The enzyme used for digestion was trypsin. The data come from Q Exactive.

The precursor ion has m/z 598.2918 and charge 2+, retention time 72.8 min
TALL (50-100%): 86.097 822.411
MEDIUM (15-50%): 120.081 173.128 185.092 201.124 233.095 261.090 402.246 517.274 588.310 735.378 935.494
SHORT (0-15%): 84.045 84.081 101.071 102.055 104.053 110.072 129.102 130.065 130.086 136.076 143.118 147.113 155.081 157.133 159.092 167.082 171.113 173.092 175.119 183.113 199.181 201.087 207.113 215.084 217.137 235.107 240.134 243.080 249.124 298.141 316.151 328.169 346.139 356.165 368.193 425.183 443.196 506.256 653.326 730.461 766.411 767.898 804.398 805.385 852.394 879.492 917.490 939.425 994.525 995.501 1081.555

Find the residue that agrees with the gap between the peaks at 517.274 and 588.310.
Difference 71.036, in line with alanine (A) (residue mass 71.037).

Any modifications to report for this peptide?
None.

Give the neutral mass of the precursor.
It is 1194.569 Da, since (m/z − 1.00728) × 2 gives that value.

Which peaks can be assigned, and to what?
175.119,y1 +R
402.246,y3 +NL
517.274,y4 +D
588.310,y5 +A
735.378,y6 +F
368.193,y6++
822.411,y7 +S
935.494,y8 +L
261.090,b2 +EM
804.398,y7-H2O
805.385,y7-NH3
917.490,y8-H2O
243.080,b2-H2O
356.165,b3-H2O
443.196,b4-H2O
102.055,a1
233.095,a2
173.128,int LS-CO
183.113,int LS-H2O
201.124,int LS
207.113,int SF-CO
235.107,int SF
84.045,Imm-E-H2O
86.097,Imm-L/I
104.053,Imm-M
120.081,Imm-F

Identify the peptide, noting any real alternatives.
EMLSFADNLR
Confidence in the match: firm, 99%

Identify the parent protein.
Protein GrpE (grpE, A0A3G8M1I1, Methylocystis rosea), residues 89 to 98.

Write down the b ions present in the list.
b2.

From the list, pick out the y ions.
y1, y3, y4, y5, y6, y7 and y8.

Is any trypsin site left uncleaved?
None present.